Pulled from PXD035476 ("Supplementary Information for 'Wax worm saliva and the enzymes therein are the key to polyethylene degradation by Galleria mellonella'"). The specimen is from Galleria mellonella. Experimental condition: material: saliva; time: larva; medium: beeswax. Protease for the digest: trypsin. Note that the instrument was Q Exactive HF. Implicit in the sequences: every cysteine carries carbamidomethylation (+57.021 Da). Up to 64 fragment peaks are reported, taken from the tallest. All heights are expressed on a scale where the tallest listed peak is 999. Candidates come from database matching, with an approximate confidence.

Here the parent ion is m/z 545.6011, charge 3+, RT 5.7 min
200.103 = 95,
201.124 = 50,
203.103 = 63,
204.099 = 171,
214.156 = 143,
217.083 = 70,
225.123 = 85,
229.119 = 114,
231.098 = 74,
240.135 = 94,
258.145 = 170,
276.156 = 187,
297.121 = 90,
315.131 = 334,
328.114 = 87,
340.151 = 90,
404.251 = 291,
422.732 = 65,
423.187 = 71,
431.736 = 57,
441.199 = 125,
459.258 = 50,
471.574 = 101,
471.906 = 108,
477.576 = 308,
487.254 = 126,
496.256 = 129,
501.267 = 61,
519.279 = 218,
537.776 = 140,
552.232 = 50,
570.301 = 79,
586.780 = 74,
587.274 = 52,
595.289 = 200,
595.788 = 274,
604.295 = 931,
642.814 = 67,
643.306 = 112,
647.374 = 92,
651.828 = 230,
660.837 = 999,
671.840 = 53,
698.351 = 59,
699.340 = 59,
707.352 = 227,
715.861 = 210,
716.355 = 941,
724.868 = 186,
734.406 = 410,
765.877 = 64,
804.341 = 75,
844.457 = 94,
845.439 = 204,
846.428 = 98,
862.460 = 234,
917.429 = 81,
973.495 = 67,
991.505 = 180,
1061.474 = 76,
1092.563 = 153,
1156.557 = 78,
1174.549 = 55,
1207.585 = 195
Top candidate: DAQLDTEQSKDKEK
Posterior probability: 99%
Competing matches: -
Modified residues: none; Formula: C66H111N19O29; Monoisotopic mass: 1633.7795 Da; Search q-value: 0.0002; From protein: Inter-alpha-trypsin inhibitor heavy chain H4-like isoform X1 (LOC113522488, A0A6J3CFW0); Position in protein: 691-704; Observed mass: 1633.781 Da; Order not fixed by the main ion series: D1-A2, E13-K14
What each peak is:
200.103 = 95 "int. AQ",
201.124 = 50 "int. LD-CO",
203.103 = 63 "int. TE-CO",
204.099 = 171 "unassigned",
214.156 = 143 "unassigned",
217.083 = 70 "int. DT",
225.123 = 85 "unassigned",
229.119 = 114 "int. LD",
231.098 = 74 "int. TE",
240.135 = 94 "unassigned",
258.145 = 170 "y_2-H2O+",
276.156 = 187 "y_2+",
297.121 = 90 "b_3-H2O+",
315.131 = 334 "b_3+",
328.114 = 87 "unassigned",
340.151 = 90 "unassigned",
404.251 = 291 "y_3+",
422.732 = 65 "y_7-H2O++",
423.187 = 71 "unassigned",
431.736 = 57 "y_7++",
441.199 = 125 "unassigned",
459.258 = 50 "int. SKDK",
471.574 = 101 "unassigned",
471.906 = 108 "unassigned",
477.576 = 308 "unassigned",
487.254 = 126 "y_8-H2O++",
496.256 = 129 "y_8++",
501.267 = 61 "y_4-H2O+",
519.279 = 218 "y_4+",
537.776 = 140 "y_9-H2O++",
552.232 = 50 "unassigned",
570.301 = 79 "unassigned",
586.780 = 74 "unassigned",
587.274 = 52 "unassigned",
595.289 = 200 "y_10-H2O++",
595.788 = 274 "y_10-H2O++ iso1",
604.295 = 931 "y_10++",
642.814 = 67 "unassigned",
643.306 = 112 "unassigned",
647.374 = 92 "y_5+",
651.828 = 230 "y_11-H2O++",
660.837 = 999 "y_11++",
671.840 = 53 "unassigned",
698.351 = 59 "unassigned",
699.340 = 59 "unassigned",
707.352 = 227 "unassigned",
715.861 = 210 "y_12-H2O++",
716.355 = 941 "y_12-NH3++",
724.868 = 186 "y_12++",
734.406 = 410 "y_6+",
765.877 = 64 "unassigned",
804.341 = 75 "unassigned",
844.457 = 94 "y_7-H2O+",
845.439 = 204 "y_7-NH3+",
846.428 = 98 "unassigned",
862.460 = 234 "y_7+",
917.429 = 81 "unassigned",
973.495 = 67 "y_8-H2O+",
991.505 = 180 "y_8+",
1061.474 = 76 "unassigned",
1092.563 = 153 "y_9+",
1156.557 = 78 "unassigned",
1174.549 = 55 "unassigned",
1207.585 = 195 "y_10+"